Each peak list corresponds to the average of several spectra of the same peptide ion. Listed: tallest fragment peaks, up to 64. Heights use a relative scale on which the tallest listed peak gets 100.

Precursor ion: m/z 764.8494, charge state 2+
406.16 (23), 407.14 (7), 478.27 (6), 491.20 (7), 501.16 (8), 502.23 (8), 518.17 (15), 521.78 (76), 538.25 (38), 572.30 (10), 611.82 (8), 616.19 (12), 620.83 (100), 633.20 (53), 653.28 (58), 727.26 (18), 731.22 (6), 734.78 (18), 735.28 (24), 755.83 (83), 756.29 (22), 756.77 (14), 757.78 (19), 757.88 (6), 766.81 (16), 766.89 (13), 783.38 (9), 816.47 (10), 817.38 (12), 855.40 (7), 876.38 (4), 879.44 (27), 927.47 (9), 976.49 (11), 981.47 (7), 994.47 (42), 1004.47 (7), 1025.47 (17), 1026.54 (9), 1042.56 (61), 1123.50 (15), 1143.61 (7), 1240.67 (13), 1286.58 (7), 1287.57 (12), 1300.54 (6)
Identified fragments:
406.16  b3
518.17  b4-NH3
538.25  y4
633.20  b5-NH3
653.28  y5
755.83  parent-H2O²⁺
879.44  y7
994.47  y8
1123.50  y9
1286.58  y10
Match: QNYEDILN(deam)SFER, probability 99%
Mods: deamidation on N8 | Theoretical neutral mass: 1527.6842 Da | Intensity explained: 38% | Cleavages seen: 6 of 11 | Residues the ladder does not order: Q1-N2, S9-R12

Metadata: The biological source of the sample is Zea mays. The fragments were produced by CID.